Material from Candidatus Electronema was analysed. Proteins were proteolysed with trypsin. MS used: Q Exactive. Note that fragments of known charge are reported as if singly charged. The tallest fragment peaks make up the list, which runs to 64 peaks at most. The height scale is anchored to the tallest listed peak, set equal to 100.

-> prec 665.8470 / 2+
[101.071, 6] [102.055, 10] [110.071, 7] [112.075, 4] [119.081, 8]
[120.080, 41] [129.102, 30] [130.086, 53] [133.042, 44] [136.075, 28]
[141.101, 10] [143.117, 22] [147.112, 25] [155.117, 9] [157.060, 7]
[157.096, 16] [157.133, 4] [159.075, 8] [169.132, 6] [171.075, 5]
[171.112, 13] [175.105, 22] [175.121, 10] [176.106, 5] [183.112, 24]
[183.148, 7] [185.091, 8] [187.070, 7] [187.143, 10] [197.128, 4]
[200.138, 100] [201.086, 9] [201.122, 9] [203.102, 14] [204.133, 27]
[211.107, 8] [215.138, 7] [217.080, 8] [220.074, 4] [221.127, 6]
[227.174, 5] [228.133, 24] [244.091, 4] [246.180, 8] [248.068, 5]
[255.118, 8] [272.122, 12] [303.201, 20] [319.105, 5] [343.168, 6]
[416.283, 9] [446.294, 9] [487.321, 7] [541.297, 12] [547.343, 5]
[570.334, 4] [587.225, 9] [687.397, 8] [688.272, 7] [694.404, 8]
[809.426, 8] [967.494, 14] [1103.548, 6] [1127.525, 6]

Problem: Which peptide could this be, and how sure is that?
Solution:
  NLTDAEAEAIVGK (firm, 99%)

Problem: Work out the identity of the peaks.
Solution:
102.055,E immonium
129.102,y1-H2O+
130.086,y1-NH3+
147.112,y1+
200.138,a2+
204.133,y2+
211.107,b2-NH3+
228.133,b2+
272.122,internal AEA
303.201,y3+
416.283,y4+
487.321,y5+
687.397,y7+
1103.548,y11+

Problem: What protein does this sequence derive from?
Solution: Catalase (CDV28_1609, A0A521FYR3), residues 221 to 233.